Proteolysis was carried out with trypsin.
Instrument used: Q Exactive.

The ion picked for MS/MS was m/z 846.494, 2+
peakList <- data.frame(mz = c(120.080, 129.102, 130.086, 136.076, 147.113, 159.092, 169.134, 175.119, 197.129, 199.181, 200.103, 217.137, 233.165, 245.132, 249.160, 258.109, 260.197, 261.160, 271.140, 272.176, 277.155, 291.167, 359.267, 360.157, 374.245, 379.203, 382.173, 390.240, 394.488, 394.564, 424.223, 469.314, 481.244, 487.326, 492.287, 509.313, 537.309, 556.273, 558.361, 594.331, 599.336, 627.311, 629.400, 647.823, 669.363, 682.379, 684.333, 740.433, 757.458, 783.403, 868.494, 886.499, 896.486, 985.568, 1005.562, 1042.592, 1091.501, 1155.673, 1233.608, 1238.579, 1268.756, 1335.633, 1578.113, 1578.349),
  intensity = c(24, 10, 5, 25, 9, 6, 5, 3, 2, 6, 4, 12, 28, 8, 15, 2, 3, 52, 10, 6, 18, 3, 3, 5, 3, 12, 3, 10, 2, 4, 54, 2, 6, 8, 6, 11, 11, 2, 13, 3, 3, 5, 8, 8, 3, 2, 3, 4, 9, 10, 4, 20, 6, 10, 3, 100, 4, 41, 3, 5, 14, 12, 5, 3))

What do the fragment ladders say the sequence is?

From precursor m/z 846.494 and charge 2+, the neutral mass comes to 1690.973 Da.

Reading from the C-terminal end, the y series starts at water plus a proton (19.018):
y1 147.113: +128.095 = K
y2 260.197: +113.084 = L/I
y3 359.267: +99.070 = V
y4 487.326: +128.059 = Q
y5 558.361: +71.035 = A
y6 629.400: +71.039 = A
y7 757.458: +128.058 = Q
y8 886.499: +129.041 = E
y9 985.568: +99.069 = V
y10 1042.592: +57.024 = G
y11 1155.673: +113.081 = L/I
y12 1268.756: +113.083 = L/I
From the final y ion to the whole peptide (MH+): 423.22 = a stretch that the mass alone does not identify

Series: b; read from: N-terminus; start: a proton (1.007):
b2 261.160: +260.153 = a gap that fits F + L/I (order open)
b3 424.223: +163.063 = Y
b4 537.309: +113.086 = L/I

From these steps alone: <260.153>YLLGVEQAAQVLK. L is written for L/I.

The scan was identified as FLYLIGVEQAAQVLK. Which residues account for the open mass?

260.153 = FL (calculated 260.152)
The whole peptide comes to 1690.966 Da, against 1690.973 measured.

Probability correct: 99%
Peaks accounted for: 1042.59 y10, 424.22 b3, 261.16 b2, 1155.67 y11, 233.17 a2, 136.08 immonium Y, 120.08 immonium F, 886.50 y8, 277.16 LY internal, 249.16 LY-CO internal, 1268.76 y12, 558.36 y5, 537.31 b4, 509.31 a4, 129.10 y1-H2O, 985.57 y9, 271.14 QAA internal, 390.24 LYL internal, 147.11 y1, 757.46 y7, 629.40 y6, 487.33 y4, 130.09 y1-NH3, 740.43 y7-NH3, 200.10 QA internal, 868.49 y8-H2O, 359.27 y3, 260.20 y2, 469.31 y4-H2O, 258.11 EQ internal